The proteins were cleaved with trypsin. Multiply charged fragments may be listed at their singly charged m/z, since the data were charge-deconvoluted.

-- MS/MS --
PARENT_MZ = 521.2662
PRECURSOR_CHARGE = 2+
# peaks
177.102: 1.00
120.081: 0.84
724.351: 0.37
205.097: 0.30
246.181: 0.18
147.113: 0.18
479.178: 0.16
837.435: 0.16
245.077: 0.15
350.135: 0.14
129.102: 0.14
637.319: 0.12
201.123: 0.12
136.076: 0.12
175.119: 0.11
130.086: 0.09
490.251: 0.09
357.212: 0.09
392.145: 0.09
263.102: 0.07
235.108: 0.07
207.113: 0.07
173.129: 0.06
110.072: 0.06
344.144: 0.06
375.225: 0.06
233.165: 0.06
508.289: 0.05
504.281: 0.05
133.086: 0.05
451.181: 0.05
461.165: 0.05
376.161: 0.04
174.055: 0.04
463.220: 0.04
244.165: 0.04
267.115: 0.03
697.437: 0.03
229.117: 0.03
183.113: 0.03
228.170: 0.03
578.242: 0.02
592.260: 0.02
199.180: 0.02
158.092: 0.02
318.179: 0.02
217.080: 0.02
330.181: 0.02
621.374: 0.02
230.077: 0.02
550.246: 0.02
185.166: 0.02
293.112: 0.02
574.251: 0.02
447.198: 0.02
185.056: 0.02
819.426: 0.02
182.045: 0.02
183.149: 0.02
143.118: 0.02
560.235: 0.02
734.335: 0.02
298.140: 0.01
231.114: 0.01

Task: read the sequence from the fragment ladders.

Precursor m/z 521.2662 at 2+ works out to 1040.518 Da neutral mass.

From a start of water plus a proton (19.018), the y ions read from the C-terminal end:
y1 147.113: +128.095 = K
y2 246.181: +99.068 = V
y3 375.225: +129.044 = E
y4 490.251: +115.026 = D
y5 637.319: +147.068 = F
y6 724.351: +87.032 = S
y7 837.435: +113.084 = L/I
Last y -> MH+ (whole peptide): 204.09 = a gap that could be F + G

b series read N-terminus first; origin at a proton (1.007):
b2 205.097: +204.090 = a gap that could be F + G
b3 318.179: +113.082 = L/I

From these steps alone: [gap 204.090]LSFDEVK. Mass does not tell L from I, so L stands for either.

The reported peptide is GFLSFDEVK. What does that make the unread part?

- GF: calculated 204.090, observed 204.090
Total: 1040.518 Da calculated, 1040.518 Da from the precursor.

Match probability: 99%
Fragment ions: 147.113 y1, 246.181 y2, 375.225 y3, 490.251 y4, 637.319 y5, 724.351 y6, 837.435 y7, 205.097 b2, 318.179 b3, 129.102 y1-H2O, 130.086 y1-NH3, 228.170 y2-H2O, 357.212 y3-H2O, 819.426 y7-H2O, 177.102 a2, 173.129 internal-LS-CO, 183.113 internal-LS-H2O, 201.123 internal-LS, 207.113 internal-SF-CO, 217.080 internal-DE-CO, 229.117 internal-EV, 235.108 internal-SF, 245.077 internal-DE, 263.102 internal-FD, 344.144 internal-DEV, 350.135 internal-SFD, 392.145 internal-FDE, 463.220 internal-LSFD, 479.178 internal-SFDE, 120.081 imm. F